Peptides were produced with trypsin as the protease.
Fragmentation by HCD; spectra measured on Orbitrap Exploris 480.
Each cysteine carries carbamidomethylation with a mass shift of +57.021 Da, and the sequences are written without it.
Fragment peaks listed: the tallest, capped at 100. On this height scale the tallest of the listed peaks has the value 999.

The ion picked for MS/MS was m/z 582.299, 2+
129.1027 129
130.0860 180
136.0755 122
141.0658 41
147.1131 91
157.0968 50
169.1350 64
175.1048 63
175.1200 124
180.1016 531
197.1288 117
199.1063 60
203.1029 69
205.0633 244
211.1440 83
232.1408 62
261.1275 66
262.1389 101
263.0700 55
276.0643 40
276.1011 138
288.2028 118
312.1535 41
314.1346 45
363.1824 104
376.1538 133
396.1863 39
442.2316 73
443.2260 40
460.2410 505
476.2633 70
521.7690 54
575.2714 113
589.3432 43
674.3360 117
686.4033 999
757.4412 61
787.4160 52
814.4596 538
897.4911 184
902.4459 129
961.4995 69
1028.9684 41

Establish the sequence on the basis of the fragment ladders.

With a charge of 2+, the precursor at m/z 582.299 amounts to 1162.583 Da as a neutral molecule.

y ladder as read from the C-terminus, with water plus a proton (19.018) as the base:
y1 175.1200: +156.1022 = R
y2 232.1408: +57.0208 = G
y3 363.1824: +131.0416 = M
y4 476.2633: +113.0809 = L/I
y5 589.3432: +113.0799 = L/I
y6 686.4033: +97.0601 = P
y7 757.4412: +71.0379 = A
y8 814.4596: +57.0184 = G
y9 961.4995: +147.0399 = M(+15.99)
Subtracting the last y ion from MH+: 202.09 = a gap consistent with A + M, or T + T

Together the steps give [gap 202.09]M[+15.9949]GAPLLMGR, with each open stretch written as its mass. Any L could be I.

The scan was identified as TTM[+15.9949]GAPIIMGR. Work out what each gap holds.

TT accounts for the 202.09 gap (calc. 202.095).
Calculated mass 1162.584 Da; observed 1162.583 Da.

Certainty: very high, 99%
Labelled peaks:
175.1048: a2
175.1200: y1
203.1029: b2
232.1408: y2
276.1011: internal M[+15.9949]GA
363.1824: y3
476.2633: y4
589.3432: y5
686.4033: y6
757.4412: y7
814.4596: y8
961.4995: y9
Likely co-fragmented peptide: LM[+15.9949]DIVDPTDK, 2+, precursor 581.79. Ions: y1 147.1131, b2 261.1275, y2 262.1389, b3 376.1538, y4 460.2410, y5 575.2714, y6 674.3360, y7 787.4160, y8 902.4459